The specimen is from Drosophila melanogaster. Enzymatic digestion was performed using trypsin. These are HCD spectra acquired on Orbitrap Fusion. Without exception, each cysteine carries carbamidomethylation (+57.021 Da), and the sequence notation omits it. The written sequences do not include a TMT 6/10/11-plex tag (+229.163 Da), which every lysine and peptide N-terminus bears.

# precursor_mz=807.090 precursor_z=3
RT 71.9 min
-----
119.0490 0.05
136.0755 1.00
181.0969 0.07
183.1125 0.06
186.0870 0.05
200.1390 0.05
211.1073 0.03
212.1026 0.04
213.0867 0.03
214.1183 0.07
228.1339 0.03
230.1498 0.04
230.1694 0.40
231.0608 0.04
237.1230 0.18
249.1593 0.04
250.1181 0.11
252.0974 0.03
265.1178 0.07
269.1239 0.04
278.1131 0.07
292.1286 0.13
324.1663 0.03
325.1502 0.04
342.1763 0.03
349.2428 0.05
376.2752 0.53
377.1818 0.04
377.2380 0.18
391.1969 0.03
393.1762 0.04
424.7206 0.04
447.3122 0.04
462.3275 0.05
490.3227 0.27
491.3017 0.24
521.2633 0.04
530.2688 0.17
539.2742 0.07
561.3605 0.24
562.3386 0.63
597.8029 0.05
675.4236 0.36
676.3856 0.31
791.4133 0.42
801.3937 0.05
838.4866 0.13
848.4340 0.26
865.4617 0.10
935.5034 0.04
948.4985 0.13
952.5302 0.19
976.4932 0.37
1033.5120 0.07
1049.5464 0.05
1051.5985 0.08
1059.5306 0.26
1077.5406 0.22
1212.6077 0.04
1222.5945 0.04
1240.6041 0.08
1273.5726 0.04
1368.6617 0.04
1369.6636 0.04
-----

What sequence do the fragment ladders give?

Precursor at m/z 807.090 and 3+, hence neutral mass 2418.248 Da.

Start at 19.018 (water plus a proton) and follow the y series from the C-terminus:
y1 376.2752: +357.2574 = K(+229.16)
y2 491.3017: +115.0265 = D
y3 562.3386: +71.0369 = A
y4 675.4236: +113.0850 = L/I
y5 838.4866: +163.0630 = Y
y6 952.5302: +114.0436 = N
y7 1051.5985: +99.0683 = V
Last y ion to MH+: 1367.66 = a gap that this step does not resolve

b series (read from the N-terminus; start 1.007, a proton):
b1 377.2380: +376.2307 = F with the terminal +229.16
b2 490.3227: +113.0847 = L/I
b3 561.3605: +71.0378 = A
b4 676.3856: +115.0251 = D
b5 791.4133: +115.0277 = D
b6 848.4340: +57.0207 = G
b7 976.4932: +128.0592 = Q
b8 1077.5406: +101.0474 = T
b9 1240.6041: +163.0635 = Y
b10 1368.6617: +128.0576 = Q

This spectrum was matched to FIADDGQTYQVNYIADK, which has a computed mass of 2418.247 Da. The steps do not tell L from I, so the letters chosen there are not shown by the ladders.

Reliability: secure
What each peak is: 376.2752 is y1 | 491.3017 is y2 | 562.3386 is y3 | 675.4236 is y4 | 838.4866 is y5 | 952.5302 is y6 | 1051.5985 is y7 | 377.2380 is b1 | 490.3227 is b2 | 561.3605 is b3 | 676.3856 is b4 | 791.4133 is b5 | 848.4340 is b6 | 976.4932 is b7 | 1077.5406 is b8 | 1240.6041 is b9 | 1368.6617 is b10 | 935.5034 is y6-NH3 | 1059.5306 is b8-H2O | 1222.5945 is b9-H2O | 349.2428 is a1 | 462.3275 is a2 | 948.4985 is a7 | 1049.5464 is a8 | 1212.6077 is a9 | 186.0870 is int. GQ | 200.1390 is int. QV-CO | 214.1183 is int. VN | 228.1339 is int. QV | 231.0608 is int. DD | 237.1230 is int. TY-CO | 250.1181 is int. NY-CO | 265.1178 is int. TY | 278.1131 is int. NY | 292.1286 is int. YQ | 342.1763 is int. QVN | 377.1818 is int. VNY | 391.1969 is int. YQV | 393.1762 is int. QTY | 136.0755 is Imm-Y | 230.1694 is cleaved tag | 1369.6636 is b10 13C